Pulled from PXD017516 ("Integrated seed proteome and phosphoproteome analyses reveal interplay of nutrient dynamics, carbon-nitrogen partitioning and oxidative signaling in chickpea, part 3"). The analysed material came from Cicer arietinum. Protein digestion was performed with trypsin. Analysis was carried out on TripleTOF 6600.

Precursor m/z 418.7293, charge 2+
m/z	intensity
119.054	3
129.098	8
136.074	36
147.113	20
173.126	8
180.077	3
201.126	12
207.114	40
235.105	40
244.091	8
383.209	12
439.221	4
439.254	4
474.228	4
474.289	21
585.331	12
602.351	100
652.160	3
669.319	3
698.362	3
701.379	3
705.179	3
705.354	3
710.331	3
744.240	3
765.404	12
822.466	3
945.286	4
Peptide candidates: {"AYQDLVK": 0.90}
Monoisotopic mass: 835.4440 Da; Mass error: +0.1 ppm; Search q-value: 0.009; Protein's organism: Cicer arietinum
Labelled peaks:
136.074,Imm-Y
147.113,y(1)
207.114,a(2)
235.105,b(2)
244.091,internal QD
383.209,y(6)++
474.289,y(4)
585.331,y(5)-NH3
602.351,y(5)
765.404,y(6)